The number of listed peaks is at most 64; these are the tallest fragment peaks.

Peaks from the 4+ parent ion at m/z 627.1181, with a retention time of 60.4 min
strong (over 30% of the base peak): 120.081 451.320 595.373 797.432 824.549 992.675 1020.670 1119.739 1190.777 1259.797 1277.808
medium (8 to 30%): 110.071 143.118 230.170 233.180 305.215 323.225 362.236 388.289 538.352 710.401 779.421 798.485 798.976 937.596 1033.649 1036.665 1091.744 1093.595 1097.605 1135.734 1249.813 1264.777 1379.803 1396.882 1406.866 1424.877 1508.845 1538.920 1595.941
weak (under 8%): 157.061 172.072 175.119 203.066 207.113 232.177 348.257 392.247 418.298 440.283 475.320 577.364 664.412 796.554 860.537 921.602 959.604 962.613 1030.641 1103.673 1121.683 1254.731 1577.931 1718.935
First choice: [TMTpro]-SK[TMTpro]PVVASFNGLSDGSK[TMTpro] (confidence 99%)
Formula: C93[13C]21H188N22[15N]6O33
Calculated monoisotopic mass: 2504.4420 Da
Precursor mass error: +0.5 ppm
Matched intensity: 70%
Backbone bonds with an ion: 15 of 15
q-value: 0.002
Protein match: Microtubule-associated protein 1B (Map1b, P15205)
Protein's organism: Rattus norvegicus
Precursor neutral mass: 2504.443 Da
Peak annotations: 451.320 y1 | 538.352 y2 | 595.373 y3 | 710.401 y4 | 797.432 y5 | 392.247 b1 | 824.549 b2 | 921.602 b3 | 1020.670 b4 | 1119.739 b5 | 1190.777 b6 | 1277.808 b7 | 1424.877 b8 | 1538.920 b9 | 1595.941 b10 | 577.364 y3-18 | 779.421 y5-18 | 1259.797 b7-18 | 1406.866 b8-18 | 1577.931 b10-18 | 796.554 a2 | 992.675 a4 | 1091.744 a5 | 1249.813 a7 | 1396.882 a8 | 172.072 int(NG) | 203.066 int(SD) | 120.081 imm F | 305.215 intact tag

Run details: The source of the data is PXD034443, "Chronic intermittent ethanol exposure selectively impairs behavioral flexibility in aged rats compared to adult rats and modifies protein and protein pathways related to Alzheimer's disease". Sample origin: Rattus norvegicus. The sample: material: hippocampus; time: aged (70 weeks old at start); tmt mix: ethanol gavage and water gavage rats; fraction: 15. Protease used: trypsin. The data come from Q Exactive HF.